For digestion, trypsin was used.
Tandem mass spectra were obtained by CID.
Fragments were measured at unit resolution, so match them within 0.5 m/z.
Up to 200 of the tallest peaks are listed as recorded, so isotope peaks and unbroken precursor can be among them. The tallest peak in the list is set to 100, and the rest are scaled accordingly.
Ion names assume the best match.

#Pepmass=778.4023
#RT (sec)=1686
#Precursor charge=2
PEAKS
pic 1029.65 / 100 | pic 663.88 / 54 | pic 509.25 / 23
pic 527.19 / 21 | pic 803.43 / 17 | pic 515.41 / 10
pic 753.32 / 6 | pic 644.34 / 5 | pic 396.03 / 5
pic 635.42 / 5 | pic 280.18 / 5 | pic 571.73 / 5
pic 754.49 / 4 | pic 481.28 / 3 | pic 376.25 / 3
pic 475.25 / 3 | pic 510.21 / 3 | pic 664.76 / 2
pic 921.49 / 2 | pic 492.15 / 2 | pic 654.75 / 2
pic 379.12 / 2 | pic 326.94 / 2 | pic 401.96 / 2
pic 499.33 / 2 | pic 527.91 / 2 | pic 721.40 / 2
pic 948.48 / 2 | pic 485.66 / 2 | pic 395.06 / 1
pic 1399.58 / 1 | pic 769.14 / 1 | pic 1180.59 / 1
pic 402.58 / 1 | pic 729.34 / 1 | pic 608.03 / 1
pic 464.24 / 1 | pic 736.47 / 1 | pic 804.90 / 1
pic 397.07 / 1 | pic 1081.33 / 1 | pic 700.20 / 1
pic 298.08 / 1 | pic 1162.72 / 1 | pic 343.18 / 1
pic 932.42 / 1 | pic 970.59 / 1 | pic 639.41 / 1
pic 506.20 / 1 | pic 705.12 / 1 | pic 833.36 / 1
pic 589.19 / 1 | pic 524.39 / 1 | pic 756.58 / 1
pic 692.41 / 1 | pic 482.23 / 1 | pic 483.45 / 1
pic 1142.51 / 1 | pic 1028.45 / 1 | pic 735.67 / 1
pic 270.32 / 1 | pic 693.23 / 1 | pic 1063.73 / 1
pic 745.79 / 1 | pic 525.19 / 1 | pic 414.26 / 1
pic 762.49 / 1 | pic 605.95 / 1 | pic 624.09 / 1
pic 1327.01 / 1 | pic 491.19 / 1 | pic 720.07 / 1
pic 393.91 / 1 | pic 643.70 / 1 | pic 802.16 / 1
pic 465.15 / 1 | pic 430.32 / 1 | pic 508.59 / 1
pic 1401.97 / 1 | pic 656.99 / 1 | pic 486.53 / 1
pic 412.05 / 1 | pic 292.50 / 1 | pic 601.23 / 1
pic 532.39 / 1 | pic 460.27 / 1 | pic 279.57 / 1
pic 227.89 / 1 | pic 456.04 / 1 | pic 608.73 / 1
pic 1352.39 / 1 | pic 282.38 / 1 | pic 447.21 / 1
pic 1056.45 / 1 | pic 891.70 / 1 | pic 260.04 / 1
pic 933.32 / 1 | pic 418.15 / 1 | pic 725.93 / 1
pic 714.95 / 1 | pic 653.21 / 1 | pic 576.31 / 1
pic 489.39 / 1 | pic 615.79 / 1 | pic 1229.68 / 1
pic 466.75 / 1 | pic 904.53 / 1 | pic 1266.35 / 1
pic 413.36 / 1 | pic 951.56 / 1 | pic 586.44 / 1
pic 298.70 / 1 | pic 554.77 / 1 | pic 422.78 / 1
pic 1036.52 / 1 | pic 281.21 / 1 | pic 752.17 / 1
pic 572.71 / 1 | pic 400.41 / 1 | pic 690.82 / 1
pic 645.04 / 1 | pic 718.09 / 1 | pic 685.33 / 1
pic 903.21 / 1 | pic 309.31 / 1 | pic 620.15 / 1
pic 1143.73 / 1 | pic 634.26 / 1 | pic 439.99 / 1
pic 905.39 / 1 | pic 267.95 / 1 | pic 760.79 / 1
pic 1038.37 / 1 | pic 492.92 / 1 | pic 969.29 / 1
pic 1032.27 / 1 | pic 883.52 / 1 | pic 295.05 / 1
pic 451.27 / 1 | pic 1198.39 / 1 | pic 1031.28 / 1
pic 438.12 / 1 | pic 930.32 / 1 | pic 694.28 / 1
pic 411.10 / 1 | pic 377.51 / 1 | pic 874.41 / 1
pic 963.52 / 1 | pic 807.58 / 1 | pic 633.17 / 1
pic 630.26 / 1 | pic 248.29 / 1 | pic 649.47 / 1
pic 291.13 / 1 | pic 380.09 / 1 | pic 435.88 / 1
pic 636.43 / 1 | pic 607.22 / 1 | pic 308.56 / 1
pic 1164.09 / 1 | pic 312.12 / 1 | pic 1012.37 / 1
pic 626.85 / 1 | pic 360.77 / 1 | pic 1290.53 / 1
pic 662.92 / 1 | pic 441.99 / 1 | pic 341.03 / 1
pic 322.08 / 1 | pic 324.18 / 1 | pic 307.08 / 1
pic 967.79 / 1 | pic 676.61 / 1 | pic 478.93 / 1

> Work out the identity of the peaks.
1029.65 is y_7, 663.88 is y_10²⁺, 509.25 is b_5-H2O, 527.19 is b_5, 803.43 is y_5, 515.41 is y_7²⁺, 753.32 is b_7, 396.03 is b_4-H2O, 635.42 is y_3, 571.73 is y_8²⁺, 754.49 is b_7 13C, 376.25 is y_1, 475.25 is y_2, 921.49 is b_9, 654.75 is y_10-H2O²⁺, 326.94 is b_3, 397.07 is b_4-H2O 13C, 636.43 is y_3 13C

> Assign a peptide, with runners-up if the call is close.
NDPSLPEPAC[Carbamidomethyl]VK[TMT6plex] (confidence 0.99)

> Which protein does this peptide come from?
Asparagine--tRNA ligase, cytoplasmic (Nars1, Q8BP47, Mus musculus), residues 116 to 127.

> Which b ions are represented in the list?
b3, b5, b7 and b9.